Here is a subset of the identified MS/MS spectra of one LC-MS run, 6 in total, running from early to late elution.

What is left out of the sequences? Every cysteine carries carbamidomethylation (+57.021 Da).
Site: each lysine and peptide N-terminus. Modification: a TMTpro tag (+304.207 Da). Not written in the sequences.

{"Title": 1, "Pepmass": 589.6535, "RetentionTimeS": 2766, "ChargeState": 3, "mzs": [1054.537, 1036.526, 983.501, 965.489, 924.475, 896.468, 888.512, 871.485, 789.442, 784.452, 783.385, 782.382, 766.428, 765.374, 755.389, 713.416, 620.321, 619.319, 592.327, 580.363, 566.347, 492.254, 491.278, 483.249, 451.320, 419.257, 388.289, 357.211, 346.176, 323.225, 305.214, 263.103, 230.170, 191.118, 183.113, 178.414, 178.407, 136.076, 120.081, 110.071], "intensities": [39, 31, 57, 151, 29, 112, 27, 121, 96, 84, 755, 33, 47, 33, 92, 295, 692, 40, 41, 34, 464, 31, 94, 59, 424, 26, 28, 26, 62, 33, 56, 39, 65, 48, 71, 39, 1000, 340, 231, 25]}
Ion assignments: 120.08 = imm. F; 136.08 = imm. Y; 263.10 = int(FD); 305.21 = whole tag; 357.21 = y3^2+; 451.32 = y1; 491.28 = b2; 566.35 = y2; 592.33 = a3; 620.32 = b3; 713.42 = y3; 755.39 = a4; 765.37 = b4-H2O; 783.39 = b4; 784.45 = y4; 871.49 = y5; 896.47 = b5; 965.49 = b6-H2O; 983.50 = b6; 1036.53 = b7-H2O; 1054.54 = b7
Peptide: GEEYLSAFDK 99%
Protein: Protein PRRC2B (PRRC2B, Q5JSZ5)

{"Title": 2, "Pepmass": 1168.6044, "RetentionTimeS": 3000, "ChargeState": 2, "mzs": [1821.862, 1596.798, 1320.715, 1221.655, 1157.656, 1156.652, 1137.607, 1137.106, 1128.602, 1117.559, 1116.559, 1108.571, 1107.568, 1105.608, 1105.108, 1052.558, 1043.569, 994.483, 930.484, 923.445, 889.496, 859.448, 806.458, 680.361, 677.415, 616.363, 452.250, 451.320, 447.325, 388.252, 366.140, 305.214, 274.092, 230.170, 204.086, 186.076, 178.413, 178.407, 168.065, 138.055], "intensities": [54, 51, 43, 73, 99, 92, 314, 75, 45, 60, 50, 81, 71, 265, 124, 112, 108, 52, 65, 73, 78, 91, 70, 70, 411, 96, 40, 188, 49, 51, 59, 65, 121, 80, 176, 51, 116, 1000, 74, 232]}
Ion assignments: 305.21 = whole tag; 451.32 = y1; 452.25 = b1; 616.36 = b3-CH4SO; 677.42 = y3; 680.36 = b3; 806.46 = y4; 859.45 = b6-CH4SO; 889.50 = y5-CH4SO; 923.45 = b6; 930.48 = b7-CH4SO; 994.48 = b7; 1043.57 = b8-CH4SO; 1052.56 = y6-CH4SO; 1107.57 = b8; 1108.57 = b8 isotope; 1116.56 = y6; 1117.56 = y6 isotope; 1156.65 = b9-CH4SO; 1157.66 = b9-CH4SO isotope
Peptide: M(+15.99)IDAGDALIYM(+15.99)EPEK 99%
Protein: Leucine--tRNA ligase, cytoplasmic (LARS1, Q9P2J5)

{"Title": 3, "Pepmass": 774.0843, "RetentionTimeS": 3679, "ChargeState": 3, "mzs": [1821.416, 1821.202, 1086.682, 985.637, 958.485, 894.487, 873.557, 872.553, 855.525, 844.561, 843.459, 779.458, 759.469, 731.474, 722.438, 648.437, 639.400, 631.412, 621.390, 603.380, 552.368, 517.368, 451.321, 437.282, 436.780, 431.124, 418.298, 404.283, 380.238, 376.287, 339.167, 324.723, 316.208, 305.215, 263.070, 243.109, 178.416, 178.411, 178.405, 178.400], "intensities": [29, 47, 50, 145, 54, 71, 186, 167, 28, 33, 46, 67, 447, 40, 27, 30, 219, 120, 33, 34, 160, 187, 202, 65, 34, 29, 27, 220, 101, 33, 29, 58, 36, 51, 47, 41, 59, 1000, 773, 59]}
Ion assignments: 243.11 = int(NQ); 263.07 = int(M(+15.99)D); 305.22 = whole tag; 376.29 = a1; 404.28 = b1; 451.32 = y1; 517.37 = b2; 552.37 = y2; 621.39 = y3-H2O; 631.41 = b3; 639.40 = y3; 722.44 = y4-CH4SO; 731.47 = a4; 759.47 = b4; 779.46 = y5-CH4SO; 843.46 = y5; 844.56 = a5; 855.53 = b5-NH3; 872.55 = b5; 873.56 = b5 isotope; 894.49 = y6-CH4SO; 958.49 = y6; 985.64 = b6; 1086.68 = b7
Peptide: VINQILTEM(+15.99)DGM(+15.99)STK 99%
Protein: Transitional endoplasmic reticulum ATPase (VCP, P55072)

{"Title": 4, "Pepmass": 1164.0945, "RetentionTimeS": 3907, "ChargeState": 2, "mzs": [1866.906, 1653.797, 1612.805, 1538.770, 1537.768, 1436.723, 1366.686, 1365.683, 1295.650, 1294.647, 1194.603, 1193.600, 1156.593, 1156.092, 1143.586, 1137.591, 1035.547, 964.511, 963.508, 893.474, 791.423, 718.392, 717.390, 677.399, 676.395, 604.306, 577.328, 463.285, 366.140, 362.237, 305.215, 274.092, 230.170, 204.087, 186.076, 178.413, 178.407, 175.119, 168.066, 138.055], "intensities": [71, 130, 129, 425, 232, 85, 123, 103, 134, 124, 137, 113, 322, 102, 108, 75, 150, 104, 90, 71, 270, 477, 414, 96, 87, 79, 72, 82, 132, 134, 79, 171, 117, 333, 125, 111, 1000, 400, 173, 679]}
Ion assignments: 175.12 = y1; 305.22 = whole tag; 362.24 = b1; 463.29 = b2; 577.33 = b4; 604.31 = y5; 676.40 = b5; 717.39 = y6; 791.42 = b6; 963.51 = b8; 964.51 = b8 isotope
Peptide: GTGGVDTAATGGVFDISNLDR 90%
Protein: Creatine kinase U-type, mitochondrial (CKMT1A, P12532)

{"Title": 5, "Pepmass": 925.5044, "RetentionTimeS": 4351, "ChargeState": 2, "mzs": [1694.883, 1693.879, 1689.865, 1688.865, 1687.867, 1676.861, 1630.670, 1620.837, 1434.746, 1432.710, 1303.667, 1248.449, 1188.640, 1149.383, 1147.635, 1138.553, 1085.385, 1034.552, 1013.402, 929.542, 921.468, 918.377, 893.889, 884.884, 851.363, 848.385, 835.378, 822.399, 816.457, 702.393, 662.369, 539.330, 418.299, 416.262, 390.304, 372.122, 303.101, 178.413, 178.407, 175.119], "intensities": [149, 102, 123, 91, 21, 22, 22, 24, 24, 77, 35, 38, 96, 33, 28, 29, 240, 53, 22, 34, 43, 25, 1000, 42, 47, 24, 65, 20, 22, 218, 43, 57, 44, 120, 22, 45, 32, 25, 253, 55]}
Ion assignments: 175.12 = y1; 390.30 = a1; 416.26 = y4; 418.30 = b1; 662.37 = b3; 816.46 = y8; 822.40 = b4; 921.47 = b5; 929.54 = y9; 1034.55 = b6; 1147.64 = b7; 1188.64 = y11; 1303.67 = y12; 1432.71 = y13; 1434.75 = b10
Peptide: LEDCVLLATDVAAR 99%
Protein: ATP-dependent RNA helicase DDX24 (DDX24, Q9GZR7)

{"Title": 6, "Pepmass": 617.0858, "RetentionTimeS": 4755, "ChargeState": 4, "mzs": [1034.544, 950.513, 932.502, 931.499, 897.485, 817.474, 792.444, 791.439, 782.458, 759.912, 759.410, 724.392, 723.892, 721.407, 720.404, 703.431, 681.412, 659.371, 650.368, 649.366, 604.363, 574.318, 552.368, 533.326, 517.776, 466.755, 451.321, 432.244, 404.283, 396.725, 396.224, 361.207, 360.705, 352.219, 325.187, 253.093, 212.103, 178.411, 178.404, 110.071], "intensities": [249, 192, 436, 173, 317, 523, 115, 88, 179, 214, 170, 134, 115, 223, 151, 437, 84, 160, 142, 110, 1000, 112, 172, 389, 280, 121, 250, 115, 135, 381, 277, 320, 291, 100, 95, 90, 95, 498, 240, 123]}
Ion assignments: 110.07 = imm. H; 253.09 = int(HD); 404.28 = b1; 451.32 = y1; 517.78 = y6^2+; 533.33 = b2; 552.37 = y2; 574.32 = y7^2+; 604.36 = b3; 650.37 = y9-H2O^2+; 659.37 = y9^2+; 681.41 = y3; 703.43 = b4; 723.89 = y10^2+; 724.39 = y10^2+ isotope; 759.41 = y11^2+; 759.91 = y11^2+ isotope; 782.46 = y4; 817.47 = b5; 897.49 = y5; 1034.54 = y6
Peptide: VEAVNMAEGIIHDTETK 99%
Protein: Stress-70 protein, mitochondrial (HSPA9, P38646)

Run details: The analysed material came from Homo sapiens. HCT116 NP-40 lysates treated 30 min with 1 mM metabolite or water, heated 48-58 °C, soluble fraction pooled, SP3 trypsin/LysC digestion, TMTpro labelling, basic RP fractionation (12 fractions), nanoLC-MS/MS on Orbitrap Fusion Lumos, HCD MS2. Sample conditions: strain: HCT116; material: cell lysate; extract: soluble fraction after 48-58 °C heat gradient; multiplexed treatments: water control, O-acetyl-ADP-ribose, ADP-ribose, nicotinamide, NAD, AMP (1 mM each). Digestion was done with trypsin. Fragmentation: HCD; instrument: Orbitrap Fusion Lumos.